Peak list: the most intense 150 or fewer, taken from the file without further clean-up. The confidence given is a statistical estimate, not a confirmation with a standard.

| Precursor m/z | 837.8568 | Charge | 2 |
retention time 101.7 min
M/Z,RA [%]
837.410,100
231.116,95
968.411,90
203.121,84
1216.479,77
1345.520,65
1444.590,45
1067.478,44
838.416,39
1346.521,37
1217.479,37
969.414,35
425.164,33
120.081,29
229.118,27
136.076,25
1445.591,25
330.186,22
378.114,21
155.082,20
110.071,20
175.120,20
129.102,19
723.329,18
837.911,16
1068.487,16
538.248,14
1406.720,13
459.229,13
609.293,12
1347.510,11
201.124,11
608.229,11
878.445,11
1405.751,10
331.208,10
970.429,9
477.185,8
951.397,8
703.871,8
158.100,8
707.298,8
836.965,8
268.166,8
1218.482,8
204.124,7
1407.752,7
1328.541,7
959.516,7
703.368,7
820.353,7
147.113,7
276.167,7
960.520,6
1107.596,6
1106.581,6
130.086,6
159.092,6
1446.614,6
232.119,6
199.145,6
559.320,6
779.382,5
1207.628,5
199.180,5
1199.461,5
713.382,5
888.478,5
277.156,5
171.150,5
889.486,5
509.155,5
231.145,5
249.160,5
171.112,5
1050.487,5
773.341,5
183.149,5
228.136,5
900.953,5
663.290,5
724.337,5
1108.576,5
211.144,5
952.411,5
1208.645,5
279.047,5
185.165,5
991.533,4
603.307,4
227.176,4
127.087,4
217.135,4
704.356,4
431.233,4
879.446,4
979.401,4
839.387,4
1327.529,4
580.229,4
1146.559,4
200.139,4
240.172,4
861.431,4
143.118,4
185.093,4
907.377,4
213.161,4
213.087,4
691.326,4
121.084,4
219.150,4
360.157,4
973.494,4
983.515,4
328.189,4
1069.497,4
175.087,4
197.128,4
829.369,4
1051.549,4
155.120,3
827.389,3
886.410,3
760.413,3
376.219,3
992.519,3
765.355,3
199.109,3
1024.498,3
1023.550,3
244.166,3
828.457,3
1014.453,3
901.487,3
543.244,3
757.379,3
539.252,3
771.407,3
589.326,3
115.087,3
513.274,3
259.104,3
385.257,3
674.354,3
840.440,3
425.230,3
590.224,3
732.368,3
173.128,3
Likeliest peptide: MVVEC[+45.9877]VMNNAIC[+45.9877]TR (high)
Mods: methylthio (MMTS) blocking on C5 and methylthio (MMTS) blocking on C12
Chemical formula: C65H115N19O20S6
Calculated mass: 1673.6890 Da
Matched intensity: 56%
Backbone bonds with an ion: 11 of 13
Species: Rattus norvegicus
Peak assignments:
171.150,internal-VV-CO
175.120,y1
199.145,internal-VV
201.124,internal-VE-CO
203.121,a2
204.124,a2 M+1
229.118,internal-VE
231.116,b2
232.119,b2 M+1
276.167,y2
279.047,internal-EC[+45.9877]
328.189,internal-VVE
330.186,b3
378.114,internal-VEC[+45.9877]
425.164,y3
431.233,a4
459.229,b4
477.185,internal-VVEC[+45.9877]
509.155,internal-EC[+45.9877]VM
538.248,y4
539.252,y4 M+1
580.229,a5
608.229,b5
609.293,y5
707.298,b6
723.329,y6
724.337,y6 M+1
820.353,y7-NH3
951.397,y8-NH3
968.411,y8
969.414,y8 M+1
1067.478,y9
1068.487,y9 M+1
1069.497,y9 M+2
1199.461,y10-NH3
1216.479,y10
1217.479,y10 M+1
1218.482,y10 M+2
1345.520,y11
1346.521,y11 M+1
1444.590,y12
1445.591,y12 M+1

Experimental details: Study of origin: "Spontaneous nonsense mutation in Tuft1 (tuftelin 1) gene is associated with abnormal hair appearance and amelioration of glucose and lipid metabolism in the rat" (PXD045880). Sampled organism(s): Rattus norvegicus. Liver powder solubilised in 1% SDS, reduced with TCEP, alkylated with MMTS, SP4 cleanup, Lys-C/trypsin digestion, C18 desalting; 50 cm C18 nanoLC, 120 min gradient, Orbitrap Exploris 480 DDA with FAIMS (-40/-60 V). Conditions of this sample: strain: BXH6 recombinant inbred; material: liver; genotype: wild type. Peptides were generated by digestion with trypsin. Instrument: Orbitrap Exploris 480 (fragmentation by HCD).